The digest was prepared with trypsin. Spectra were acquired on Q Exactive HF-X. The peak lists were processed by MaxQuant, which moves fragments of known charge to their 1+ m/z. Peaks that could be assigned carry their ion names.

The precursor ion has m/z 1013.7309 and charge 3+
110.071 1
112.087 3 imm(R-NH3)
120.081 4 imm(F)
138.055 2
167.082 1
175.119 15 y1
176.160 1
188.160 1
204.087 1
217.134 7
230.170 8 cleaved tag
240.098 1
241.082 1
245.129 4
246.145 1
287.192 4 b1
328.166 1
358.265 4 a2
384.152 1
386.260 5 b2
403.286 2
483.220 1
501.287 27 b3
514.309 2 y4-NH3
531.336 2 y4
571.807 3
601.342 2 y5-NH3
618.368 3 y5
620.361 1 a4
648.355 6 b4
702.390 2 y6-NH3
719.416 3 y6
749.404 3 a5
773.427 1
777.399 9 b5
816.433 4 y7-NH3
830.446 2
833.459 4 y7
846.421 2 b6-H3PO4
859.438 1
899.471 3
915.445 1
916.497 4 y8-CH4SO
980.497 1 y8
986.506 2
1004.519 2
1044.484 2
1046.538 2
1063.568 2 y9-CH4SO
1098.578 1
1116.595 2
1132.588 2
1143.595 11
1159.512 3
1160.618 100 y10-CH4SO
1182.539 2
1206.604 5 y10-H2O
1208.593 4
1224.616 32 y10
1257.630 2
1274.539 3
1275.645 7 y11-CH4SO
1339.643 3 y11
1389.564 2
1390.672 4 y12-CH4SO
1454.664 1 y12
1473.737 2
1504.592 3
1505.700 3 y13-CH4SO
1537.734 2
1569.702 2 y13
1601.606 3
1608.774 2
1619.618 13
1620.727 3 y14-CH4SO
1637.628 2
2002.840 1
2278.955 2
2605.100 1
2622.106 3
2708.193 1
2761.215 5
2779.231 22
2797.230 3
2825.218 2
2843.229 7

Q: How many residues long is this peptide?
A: A total of 23 residues.

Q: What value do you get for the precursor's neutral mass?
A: Computed: 3038.171 Da. Method: (m/z − 1.00728) × 3.

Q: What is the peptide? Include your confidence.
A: {"[+229.1629]-GVDFES[+79.9663]S[+79.9663]EDDDDDPFM[+15.9949]NTSSLRR": "confident, 99%"}